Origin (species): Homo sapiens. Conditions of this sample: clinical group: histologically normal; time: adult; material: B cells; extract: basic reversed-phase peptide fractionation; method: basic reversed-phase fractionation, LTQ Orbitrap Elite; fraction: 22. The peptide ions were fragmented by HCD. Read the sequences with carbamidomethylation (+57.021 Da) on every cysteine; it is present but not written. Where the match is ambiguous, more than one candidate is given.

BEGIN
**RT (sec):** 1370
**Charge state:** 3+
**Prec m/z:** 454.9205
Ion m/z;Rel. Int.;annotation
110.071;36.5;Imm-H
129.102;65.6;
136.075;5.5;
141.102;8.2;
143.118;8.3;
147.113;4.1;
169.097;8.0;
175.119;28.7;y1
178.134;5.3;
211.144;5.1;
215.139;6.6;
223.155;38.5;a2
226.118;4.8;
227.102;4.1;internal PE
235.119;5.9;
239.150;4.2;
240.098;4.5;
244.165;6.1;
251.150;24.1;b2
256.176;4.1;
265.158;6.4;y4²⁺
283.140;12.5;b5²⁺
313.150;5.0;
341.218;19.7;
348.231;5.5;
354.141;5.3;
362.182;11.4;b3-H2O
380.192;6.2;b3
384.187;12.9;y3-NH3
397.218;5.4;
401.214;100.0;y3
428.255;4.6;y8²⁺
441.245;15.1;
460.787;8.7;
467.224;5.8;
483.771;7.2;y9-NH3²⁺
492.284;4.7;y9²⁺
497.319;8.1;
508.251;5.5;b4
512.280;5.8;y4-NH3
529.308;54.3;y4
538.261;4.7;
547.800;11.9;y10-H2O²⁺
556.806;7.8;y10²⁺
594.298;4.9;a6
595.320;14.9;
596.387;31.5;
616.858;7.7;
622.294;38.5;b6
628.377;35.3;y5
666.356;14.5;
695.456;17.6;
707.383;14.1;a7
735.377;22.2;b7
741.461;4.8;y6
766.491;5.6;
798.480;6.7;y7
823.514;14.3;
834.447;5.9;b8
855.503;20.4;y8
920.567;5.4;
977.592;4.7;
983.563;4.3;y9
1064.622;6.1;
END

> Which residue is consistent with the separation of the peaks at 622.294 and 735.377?
The separation is 113.083, consistent with leucine or isoleucine (L/I) at residue mass 113.084.

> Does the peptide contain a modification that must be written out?
None.

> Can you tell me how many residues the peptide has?
It has 12 residues.

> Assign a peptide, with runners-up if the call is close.
HIEQGGLVKPER, confident, 99%

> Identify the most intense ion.
m/z 401.214 represents y3, namely the last 3 residues (PER), charge 1+.

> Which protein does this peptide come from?
Heat shock factor protein 1 (HSF1, Q00613), residues 83 to 94.